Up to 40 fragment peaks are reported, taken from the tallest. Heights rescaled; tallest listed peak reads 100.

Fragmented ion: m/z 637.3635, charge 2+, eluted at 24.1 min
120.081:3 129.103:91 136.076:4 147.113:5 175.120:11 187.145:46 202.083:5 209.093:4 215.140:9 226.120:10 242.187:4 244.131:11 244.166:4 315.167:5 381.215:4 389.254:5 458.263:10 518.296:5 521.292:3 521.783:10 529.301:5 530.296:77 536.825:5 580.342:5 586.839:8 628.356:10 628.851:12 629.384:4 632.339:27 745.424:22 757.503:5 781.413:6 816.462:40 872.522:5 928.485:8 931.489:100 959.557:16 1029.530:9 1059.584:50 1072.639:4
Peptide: TLKDAINETLR
Confidence in the match: 0.99
Mods: none | Mass error: +6.8 ppm | Intensity explained: 69% | Cleavages seen: 9 of 10 | Protein's organism: Nitratidesulfovibrio vulgaris | Order not shown by the fragments: T9-L10
Labelled peaks: y1 175.120, a2 187.145, b2 215.140, internal LK 242.187, internal KDA 315.167, y3 389.254, b4 458.263, y4 518.296, y9-H2O²⁺ 521.292, y9-NH3²⁺ 521.783, b5 529.301, y9²⁺ 530.296, y10²⁺ 586.839, precursor-H2O²⁺ 628.356, precursor-NH3²⁺ 628.851, y5 632.339, y6 745.424, y7 816.462, y8 931.489, y9 1059.584
Probable second peptide in the scan: DKTFTIADYAK [z=2] - y1 147.113, b2 244.131, y3 381.215, y7 781.413, y8 928.485, y9 1029.530

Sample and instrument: The study covers Nitratidesulfovibrio vulgaris str. Hildenborough and Methanococcus maripaludis S2. Conditions of this sample: material: whole cells; medium: CCMA medium, anaerobic, 37 °C; time: stationary phase. enzyme=trypsin. Measured on Orbitrap Exploris 480 (HCD).